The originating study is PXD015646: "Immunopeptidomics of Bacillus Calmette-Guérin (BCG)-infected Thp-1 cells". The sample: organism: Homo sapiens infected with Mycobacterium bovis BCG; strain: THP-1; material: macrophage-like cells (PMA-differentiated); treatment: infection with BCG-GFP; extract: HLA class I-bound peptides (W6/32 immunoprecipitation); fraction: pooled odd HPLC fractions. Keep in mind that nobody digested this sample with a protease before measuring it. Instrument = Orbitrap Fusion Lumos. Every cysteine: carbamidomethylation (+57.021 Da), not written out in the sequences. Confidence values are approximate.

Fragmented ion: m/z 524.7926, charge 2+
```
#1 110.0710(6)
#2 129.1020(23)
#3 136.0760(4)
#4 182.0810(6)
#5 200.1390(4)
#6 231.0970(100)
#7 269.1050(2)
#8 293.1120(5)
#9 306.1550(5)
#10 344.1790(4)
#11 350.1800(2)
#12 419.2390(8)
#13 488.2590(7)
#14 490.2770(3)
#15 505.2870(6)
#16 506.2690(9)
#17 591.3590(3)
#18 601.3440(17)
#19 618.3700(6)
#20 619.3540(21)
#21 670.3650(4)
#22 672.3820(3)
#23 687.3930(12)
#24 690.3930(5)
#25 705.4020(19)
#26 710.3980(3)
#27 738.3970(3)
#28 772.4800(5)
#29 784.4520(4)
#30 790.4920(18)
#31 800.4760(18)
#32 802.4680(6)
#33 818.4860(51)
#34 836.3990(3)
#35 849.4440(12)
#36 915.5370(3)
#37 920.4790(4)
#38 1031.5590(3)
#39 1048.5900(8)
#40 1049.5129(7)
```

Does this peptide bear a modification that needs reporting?
None to report.

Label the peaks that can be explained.
110.07 = immonium H, 200.14 = b2, 231.10 = y2, 306.16 = internal PAH, 344.18 = y3, 419.24 = internal PAHL, 488.26 = b5-NH3, 505.29 = b5, 506.27 = internal PAHLS, 601.34 = b6-NH3, 618.37 = b6, 619.35 = internal PAHLSL, 687.39 = b7-H2O, 705.40 = b7, 790.49 = a8, 800.48 = b8-H2O, 818.49 = b8, 849.44 = y8, 915.54 = b9, 920.48 = y9

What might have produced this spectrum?
1. KAPAHLSLPD (99%)

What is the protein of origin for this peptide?
Progranulin (GRN, P28799, Homo sapiens), residues 347 to 356.

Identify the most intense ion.
That peak, m/z 231.0970, is y2: the last 2 residues (PD), charge 1+.

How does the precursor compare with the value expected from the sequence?
Theoretical m/z 524.7929; mass error -0.6 ppm.

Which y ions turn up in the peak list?
y2, y3, y8 and y9.